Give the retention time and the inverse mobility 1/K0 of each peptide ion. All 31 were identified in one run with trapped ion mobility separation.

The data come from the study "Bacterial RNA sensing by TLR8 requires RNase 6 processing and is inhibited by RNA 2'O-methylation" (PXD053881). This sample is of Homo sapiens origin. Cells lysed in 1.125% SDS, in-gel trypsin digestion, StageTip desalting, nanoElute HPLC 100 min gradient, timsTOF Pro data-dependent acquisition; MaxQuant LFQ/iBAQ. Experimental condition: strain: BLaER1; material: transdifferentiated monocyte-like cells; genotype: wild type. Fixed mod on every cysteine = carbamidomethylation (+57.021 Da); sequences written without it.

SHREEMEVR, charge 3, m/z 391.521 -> 1/K0 0.722, RT 3.0 min
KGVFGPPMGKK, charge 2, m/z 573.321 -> 1/K0 0.877, RT 14.2 min
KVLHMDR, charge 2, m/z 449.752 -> 1/K0 0.778, RT 3.0 min
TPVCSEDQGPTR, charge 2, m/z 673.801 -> 1/K0 0.935, RT 8.8 min
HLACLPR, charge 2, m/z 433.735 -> 1/K0 0.770, RT 11.2 min
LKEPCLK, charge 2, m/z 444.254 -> 1/K0 0.794, RT 11.1 min
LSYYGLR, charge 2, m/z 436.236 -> 1/K0 0.774, RT 36.1 min
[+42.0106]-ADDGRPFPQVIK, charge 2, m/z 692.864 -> 1/K0 0.959, RT 42.2 min
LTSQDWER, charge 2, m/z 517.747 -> 1/K0 0.840, RT 19.8 min
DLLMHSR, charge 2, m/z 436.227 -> 1/K0 0.803, RT 15.4 min
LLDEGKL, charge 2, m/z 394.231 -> 1/K0 0.749, RT 31.7 min
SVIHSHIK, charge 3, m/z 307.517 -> 1/K0 0.631, RT 3.0 min
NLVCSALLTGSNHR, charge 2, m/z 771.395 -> 1/K0 1.081, RT 42.5 min
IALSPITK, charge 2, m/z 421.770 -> 1/K0 0.767, RT 34.4 min
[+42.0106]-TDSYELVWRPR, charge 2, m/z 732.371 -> 1/K0 1.007, RT 26.4 min
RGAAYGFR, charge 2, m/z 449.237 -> 1/K0 0.786, RT 9.1 min
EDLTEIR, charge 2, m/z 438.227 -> 1/K0 0.804, RT 24.0 min
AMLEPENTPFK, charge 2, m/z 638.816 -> 1/K0 0.932, RT 48.7 min
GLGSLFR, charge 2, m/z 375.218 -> 1/K0 0.730, RT 47.8 min
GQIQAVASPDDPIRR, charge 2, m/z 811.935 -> 1/K0 1.066, RT 31.0 min
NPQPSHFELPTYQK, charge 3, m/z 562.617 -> 1/K0 0.831, RT 44.0 min
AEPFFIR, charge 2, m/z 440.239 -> 1/K0 0.775, RT 51.0 min
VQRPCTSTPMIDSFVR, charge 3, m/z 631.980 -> 1/K0 0.861, RT 53.5 min
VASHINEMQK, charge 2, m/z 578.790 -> 1/K0 0.900, RT 7.2 min
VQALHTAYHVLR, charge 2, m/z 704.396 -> 1/K0 1.025, RT 23.8 min
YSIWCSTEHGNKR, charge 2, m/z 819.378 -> 1/K0 1.048, RT 16.7 min
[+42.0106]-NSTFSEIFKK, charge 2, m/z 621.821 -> 1/K0 0.921, RT 53.3 min
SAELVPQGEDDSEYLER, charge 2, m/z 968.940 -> 1/K0 1.109, RT 52.6 min
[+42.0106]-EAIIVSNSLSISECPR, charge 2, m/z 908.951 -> 1/K0 1.085, RT 53.0 min
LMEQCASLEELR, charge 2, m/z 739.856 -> 1/K0 0.990, RT 50.8 min
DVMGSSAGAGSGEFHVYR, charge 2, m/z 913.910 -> 1/K0 1.151, RT 43.5 min